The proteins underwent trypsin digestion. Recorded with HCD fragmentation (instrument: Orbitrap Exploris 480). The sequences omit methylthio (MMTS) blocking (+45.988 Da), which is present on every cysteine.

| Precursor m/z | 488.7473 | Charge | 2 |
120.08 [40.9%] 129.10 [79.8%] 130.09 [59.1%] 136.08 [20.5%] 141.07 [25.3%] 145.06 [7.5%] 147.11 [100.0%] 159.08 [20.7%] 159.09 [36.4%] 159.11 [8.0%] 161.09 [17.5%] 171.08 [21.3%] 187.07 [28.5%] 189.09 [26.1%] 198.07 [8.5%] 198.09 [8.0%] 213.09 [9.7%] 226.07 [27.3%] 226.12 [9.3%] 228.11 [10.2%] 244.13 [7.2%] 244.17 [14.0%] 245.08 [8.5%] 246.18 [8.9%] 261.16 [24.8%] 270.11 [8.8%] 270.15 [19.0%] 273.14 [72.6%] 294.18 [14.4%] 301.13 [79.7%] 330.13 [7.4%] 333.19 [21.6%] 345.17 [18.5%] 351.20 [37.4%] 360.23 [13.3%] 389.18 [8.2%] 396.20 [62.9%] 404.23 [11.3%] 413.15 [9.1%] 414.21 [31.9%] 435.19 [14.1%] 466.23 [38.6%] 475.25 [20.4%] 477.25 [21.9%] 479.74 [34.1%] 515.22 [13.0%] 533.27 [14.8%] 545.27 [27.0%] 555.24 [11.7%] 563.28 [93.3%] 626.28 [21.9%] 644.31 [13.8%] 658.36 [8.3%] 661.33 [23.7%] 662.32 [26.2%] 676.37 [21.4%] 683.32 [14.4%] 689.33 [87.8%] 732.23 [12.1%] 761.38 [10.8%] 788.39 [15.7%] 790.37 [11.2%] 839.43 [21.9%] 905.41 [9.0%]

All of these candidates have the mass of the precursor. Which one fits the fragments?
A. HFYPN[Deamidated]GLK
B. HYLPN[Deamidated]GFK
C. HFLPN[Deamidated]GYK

B; HYLPN[Deamidated]GFK. Matches among the b and y ions: 2 for A, 10 for B and 2 for C.

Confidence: confident, 99%
Marked peaks:
120.08  Imm-F
129.10  y1-H2O
130.09  y1-NH3
136.08  Imm-Y
147.11  y1
213.09  PN[Deamidated] internal
270.11  PN[Deamidated]G internal
273.14  a2
294.18  y2
301.13  b2
333.19  y3-H2O
351.20  y3
396.20  b3-H2O
414.21  b3
466.23  y4
563.28  y5
676.37  y6
683.32  b6
839.43  y7